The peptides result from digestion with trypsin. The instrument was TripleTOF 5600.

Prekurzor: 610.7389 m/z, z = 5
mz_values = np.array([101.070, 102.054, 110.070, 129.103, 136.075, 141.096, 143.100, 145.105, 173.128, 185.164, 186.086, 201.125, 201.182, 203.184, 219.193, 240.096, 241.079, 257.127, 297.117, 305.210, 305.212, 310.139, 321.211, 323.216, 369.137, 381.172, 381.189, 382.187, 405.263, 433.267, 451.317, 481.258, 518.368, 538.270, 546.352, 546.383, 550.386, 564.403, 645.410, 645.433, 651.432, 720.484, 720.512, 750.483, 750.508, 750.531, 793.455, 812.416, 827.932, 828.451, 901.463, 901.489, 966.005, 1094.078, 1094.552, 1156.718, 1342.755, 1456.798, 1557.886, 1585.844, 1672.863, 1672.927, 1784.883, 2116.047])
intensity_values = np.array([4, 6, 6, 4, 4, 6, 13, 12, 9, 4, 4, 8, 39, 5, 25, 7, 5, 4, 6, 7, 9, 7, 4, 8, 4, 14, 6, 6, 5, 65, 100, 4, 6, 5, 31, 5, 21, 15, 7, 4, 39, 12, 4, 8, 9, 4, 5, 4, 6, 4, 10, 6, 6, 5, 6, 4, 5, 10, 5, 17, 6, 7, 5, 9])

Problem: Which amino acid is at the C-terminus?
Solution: Lysine, i.e. K.

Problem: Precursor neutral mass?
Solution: Subtract 1.00728 from the m/z and multiply the result by 5: 3048.658 Da.

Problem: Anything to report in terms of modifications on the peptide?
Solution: Yes. Mods: an iTRAQ 8-plex tag on the N-terminus and an iTRAQ 8-plex tag on K22.

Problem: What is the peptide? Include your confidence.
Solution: (itraq8)-QIVQNLRGENESEEQGAIVTVK(itraq8)
Match confidence: near certain, 99%
Runners-up: none

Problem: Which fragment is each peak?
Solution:
| m/z | ion |
|---|---|
| 451.317 | y1 |
| 433.267 | b1 |
| 651.432 | y3 |
| 546.352 | b2 |
| 550.386 | y2 |
| 1585.844 | b11 |
| 901.463 | b13++ |
| 1456.798 | b10 |
| 305.212 | cleaved tag |
| 2116.047 | b16 |
| 750.508 | y4 |
| 102.054 | immonium E |
| 518.368 | a2 |
| 966.005 | b14++ |
| 1672.863 | b12 |
| 827.932 | b12-H2O++ |
| 1342.755 | b9 |
| 1784.883 | b13-NH3 |
| 828.451 | b12-NH3++ |
| 645.433 | b3 |
| 101.070 | immonium Q |
| 1156.718 | b7 |
| 186.086 | internal-QG |